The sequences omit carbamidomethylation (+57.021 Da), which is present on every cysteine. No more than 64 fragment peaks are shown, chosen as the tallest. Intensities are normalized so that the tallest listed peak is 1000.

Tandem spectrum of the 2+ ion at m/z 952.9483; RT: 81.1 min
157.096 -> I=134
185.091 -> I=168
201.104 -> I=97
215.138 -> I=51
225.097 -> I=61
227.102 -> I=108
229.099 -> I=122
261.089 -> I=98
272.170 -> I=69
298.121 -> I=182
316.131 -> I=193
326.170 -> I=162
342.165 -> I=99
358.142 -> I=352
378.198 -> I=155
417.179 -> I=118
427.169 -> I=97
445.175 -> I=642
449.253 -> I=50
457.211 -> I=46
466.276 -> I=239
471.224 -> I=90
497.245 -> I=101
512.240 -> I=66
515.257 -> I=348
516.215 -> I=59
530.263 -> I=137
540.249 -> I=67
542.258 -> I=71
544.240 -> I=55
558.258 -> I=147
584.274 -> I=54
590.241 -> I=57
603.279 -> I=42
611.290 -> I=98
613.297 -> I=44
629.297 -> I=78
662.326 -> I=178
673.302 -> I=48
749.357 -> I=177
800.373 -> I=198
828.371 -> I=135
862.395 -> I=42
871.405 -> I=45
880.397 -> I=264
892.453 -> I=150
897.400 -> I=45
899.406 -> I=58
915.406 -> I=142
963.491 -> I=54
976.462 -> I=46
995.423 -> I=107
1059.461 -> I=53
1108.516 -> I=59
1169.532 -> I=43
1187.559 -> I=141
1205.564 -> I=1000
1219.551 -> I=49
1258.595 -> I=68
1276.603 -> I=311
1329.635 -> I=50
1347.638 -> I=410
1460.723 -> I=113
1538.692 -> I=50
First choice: SPMEIAAPLDMSFHSGSK (99%)
Mods: none | Chemical formula: C82H129N21O27S2 | Calculated mass: 1903.8808 Da | Precursor error: +0.6 ppm | Share of listed intensity explained: 79% | Backbone bonds with an ion: 13 of 17 | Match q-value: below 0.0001 | Protein match: Vacuolar ATP synthase subunit S1 (g.34295, A0A1B6GDB5) | Location: 37-54 | Observed mass: 1903.882 Da
Peak annotations: 1205.56 [y11] | 445.18 [b4] | 1347.64 [y13] | 358.14 [PME internal] | 515.26 [y5] | 1276.60 [y12] | 880.40 [y8] | 316.13 [b3] | 298.12 [b3-H2O] | 662.33 [y6] | 749.36 [y7] | 185.09 [b2] | 326.17 [PLD internal] | 378.20 [y4] | 892.45 [b9-H2O] | 558.26 [b5] | 1187.56 [y11-H2O] | 530.26 [a5] | 157.10 [a2] | 229.10 [PM internal] | 417.18 [a4] | 1460.72 [y14] | 995.42 [y9] | 497.25 [y5-H2O] | 261.09 [ME internal] | 611.29 [b6-H2O] | 201.10 [PM-CO internal] | 427.17 [b4-H2O] | 471.22 [PMEI internal] | 629.30 [b6] | 1258.60 [y12-H2O] | 540.25 [b5-H2O] | 225.10 [HS internal] | 1108.52 [y10] | 544.24 [PLDMS internal] | 1329.64 [y13-H2O] | 457.21 [PLDM internal] | 613.30 [PMEIAA internal] | 862.40 [y8-H2O] | 603.28 [y11++]

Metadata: Proteolysis: trypsin. Spectrometer: Orbitrap Fusion Lumos.